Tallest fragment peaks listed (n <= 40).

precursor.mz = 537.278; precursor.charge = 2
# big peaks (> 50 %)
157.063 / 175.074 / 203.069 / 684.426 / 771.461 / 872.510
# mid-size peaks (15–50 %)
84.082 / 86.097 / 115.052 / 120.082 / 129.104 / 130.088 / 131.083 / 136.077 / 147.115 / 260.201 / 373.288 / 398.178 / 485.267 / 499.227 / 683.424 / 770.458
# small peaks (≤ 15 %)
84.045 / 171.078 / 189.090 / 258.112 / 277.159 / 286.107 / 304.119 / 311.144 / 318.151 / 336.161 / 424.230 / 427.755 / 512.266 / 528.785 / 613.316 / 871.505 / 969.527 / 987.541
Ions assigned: 147.115 y1 +K | 260.201 y2 +L | 373.288 y3 +I | 683.424 y5 +FY | 770.458 y6 +S | 871.505 y7 +T | 203.069 b2 +SD | 304.119 b3 +T | 129.104 y1-H2O | 130.088 y1-NH3 | 286.107 b3-H2O | 175.074 a2 | 171.078 int TS-H2O | 189.090 int TS | 277.159 int YI | 311.144 int FY | 318.151 int TSF-H2O | 336.161 int TSF | 398.178 int SFY | 424.230 int FYI | 499.227 int TSFY | 84.082 immonium K-NH3 | 86.097 immonium L/I | 120.082 immonium F | 136.077 immonium Y
Shortlist: {"SDTSFYILK": "very high"}
Elemental formula: C50H76N10O16
Neutral mass: 1072.541 Da
Peptide ends: one end was not made by the enzyme
Stretches of unproven order: S1-D2, F5-Y6

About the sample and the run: Material from Arabidopsis thaliana was analysed. The sample: genotype: DCS2 overexpression (YFP tag); treatment: immunoprecipitation bait DCS2 (YFP tag). The digesting enzyme was trypsin. For these measurements the instrument was Orbitrap Fusion and fragmentation was done by HCD.